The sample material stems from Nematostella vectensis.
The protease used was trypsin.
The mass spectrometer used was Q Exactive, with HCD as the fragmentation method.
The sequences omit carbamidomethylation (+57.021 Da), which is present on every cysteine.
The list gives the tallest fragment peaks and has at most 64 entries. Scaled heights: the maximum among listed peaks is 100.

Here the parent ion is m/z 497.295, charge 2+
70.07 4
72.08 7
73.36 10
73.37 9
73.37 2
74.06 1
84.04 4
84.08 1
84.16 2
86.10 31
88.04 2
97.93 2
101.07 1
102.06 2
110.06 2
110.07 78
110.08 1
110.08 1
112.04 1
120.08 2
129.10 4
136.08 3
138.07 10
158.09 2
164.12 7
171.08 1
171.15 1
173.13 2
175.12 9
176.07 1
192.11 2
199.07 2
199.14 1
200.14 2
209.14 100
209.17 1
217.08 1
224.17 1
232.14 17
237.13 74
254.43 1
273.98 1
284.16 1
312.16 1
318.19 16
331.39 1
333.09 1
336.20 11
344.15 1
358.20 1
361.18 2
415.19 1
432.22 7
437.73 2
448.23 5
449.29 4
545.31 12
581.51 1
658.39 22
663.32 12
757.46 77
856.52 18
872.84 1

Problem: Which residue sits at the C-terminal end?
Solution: R (arginine).

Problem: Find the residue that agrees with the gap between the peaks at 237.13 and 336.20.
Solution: Delta = 99.07; match: valine (V) (residue mass 99.07).

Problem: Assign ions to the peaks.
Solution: [(72.08, "immonium V"), (84.04, "immonium E-H2O"), (86.10, "immonium L/I"), (102.06, "immonium E"), (110.07, "immonium H"), (158.09, "y1-NH3"), (171.15, "internal-VV-CO"), (175.12, "y1"), (199.14, "internal-VV"), (209.14, "a2"), (232.14, "y2"), (237.13, "b2"), (318.19, "b3-H2O"), (336.20, "b3"), (344.15, "y3-NH3"), (361.18, "y3"), (415.19, "y4-NH3"), (432.22, "y4"), (449.29, "b4"), (545.31, "y5"), (658.39, "y6"), (757.46, "y7"), (856.52, "y8")]

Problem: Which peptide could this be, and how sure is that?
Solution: HVVLLAEGR [99%]

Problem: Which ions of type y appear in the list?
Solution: y1, y2, y3, y4, y5, y6, y7 and y8.

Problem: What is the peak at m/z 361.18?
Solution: At m/z 361.18: y3, corresponding to the last 3 residues (EGR), charge 1+.